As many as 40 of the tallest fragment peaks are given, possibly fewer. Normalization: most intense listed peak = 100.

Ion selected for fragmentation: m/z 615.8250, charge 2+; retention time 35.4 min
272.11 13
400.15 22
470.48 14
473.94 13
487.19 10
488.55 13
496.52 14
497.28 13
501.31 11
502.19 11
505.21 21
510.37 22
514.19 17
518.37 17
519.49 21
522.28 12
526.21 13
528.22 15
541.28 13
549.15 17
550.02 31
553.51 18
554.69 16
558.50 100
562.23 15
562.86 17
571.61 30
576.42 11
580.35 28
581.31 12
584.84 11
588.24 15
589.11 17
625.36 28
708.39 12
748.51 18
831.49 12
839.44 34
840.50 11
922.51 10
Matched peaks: 272.11 b2; 400.15 b3; 487.19 y5-H2O; 505.21 y5; 558.50 y10²⁺; 571.61 b10²⁺; 588.24 y6-H2O; 625.36 b5; 708.39 b6-H2O; 831.49 y8; 839.44 b7; 840.50 b7 iso1; 922.51 b8-H2O
Proposed sequence: DRQPKTLTNSA (99%)
PTMs: none; Chemical formula: C50H87N17O19; Mass error: -0.8 ppm; Explained intensity: 43%; Bond coverage: 7 of 10; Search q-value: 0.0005; From protein: CRAL-TRIO domain-containing protein C23B6.04c (SPCC23B6.04c, Q9UU99); Protein positions: 900-910; Species: Schizosaccharomyces pombe; Observed mass: 1229.635 Da

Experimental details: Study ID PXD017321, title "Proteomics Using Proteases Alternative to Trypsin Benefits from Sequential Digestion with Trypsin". The sample was obtained from Schizosaccharomyces pombe OY26. The fragmentation method was CID, and the measurements were made on LTQ Orbitrap Elite. Low-resolution MS/MS; allow 0.5 m/z on fragment masses.